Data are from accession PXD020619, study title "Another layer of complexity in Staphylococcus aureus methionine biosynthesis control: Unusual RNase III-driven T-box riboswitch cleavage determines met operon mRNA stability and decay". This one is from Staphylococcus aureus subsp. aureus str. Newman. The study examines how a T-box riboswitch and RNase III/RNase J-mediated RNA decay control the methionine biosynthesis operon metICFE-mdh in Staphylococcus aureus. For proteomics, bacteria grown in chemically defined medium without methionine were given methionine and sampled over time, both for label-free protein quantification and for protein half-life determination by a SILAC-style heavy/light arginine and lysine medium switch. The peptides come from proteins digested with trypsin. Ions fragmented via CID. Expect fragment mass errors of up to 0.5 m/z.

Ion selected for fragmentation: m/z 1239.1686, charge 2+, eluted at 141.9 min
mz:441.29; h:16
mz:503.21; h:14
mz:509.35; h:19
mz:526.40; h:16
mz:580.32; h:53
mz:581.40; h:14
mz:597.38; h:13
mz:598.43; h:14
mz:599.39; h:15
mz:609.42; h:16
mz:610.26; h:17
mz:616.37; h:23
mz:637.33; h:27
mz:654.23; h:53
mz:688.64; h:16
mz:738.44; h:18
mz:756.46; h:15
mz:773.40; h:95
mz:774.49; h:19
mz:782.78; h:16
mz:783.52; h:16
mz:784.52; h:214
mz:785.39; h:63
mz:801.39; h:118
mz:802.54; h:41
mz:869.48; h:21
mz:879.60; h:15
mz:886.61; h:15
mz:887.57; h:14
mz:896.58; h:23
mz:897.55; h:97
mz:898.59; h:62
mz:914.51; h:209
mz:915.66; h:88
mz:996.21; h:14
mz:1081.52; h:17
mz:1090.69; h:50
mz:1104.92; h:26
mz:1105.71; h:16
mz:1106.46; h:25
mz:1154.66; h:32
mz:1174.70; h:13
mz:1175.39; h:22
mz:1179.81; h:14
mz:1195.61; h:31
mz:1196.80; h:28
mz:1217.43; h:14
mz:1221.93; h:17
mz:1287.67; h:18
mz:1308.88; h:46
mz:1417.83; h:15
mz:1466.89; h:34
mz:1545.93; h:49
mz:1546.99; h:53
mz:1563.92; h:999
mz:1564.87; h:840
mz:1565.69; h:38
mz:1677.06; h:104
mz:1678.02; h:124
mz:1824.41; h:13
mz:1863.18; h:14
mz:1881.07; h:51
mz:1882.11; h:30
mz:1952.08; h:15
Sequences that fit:
1) [+57.0215]-LQGLGAGFIPGTLNTEIYDSIIK (confidence 25%)
2) something unlisted (confidence 75%)
Measured neutral mass: 2476.323 Da
Matched peaks:
1195.61	y10
1308.88	y11
1466.89	y13
1563.92	y14
1677.06	y15
1881.07	y17
654.23	b7
801.39	b8
914.51	b9
1545.93	y14-H2O
1546.99	y14-NH3
580.32	b6-NH3
637.33	b7-NH3
784.52	b8-NH3
896.58	b9-H2O
897.55	b9-NH3
773.40	a8 or y14-H2O 2+
581.40	b6-NH3 M+1
785.39	b8-NH3 M+1
802.54	b8 M+1
898.59	b9-NH3 M+1
915.66	b9 M+1
1196.80	y10 M+1
1564.87	y14 M+1
1678.02	y15 M+1
1882.11	y17 M+1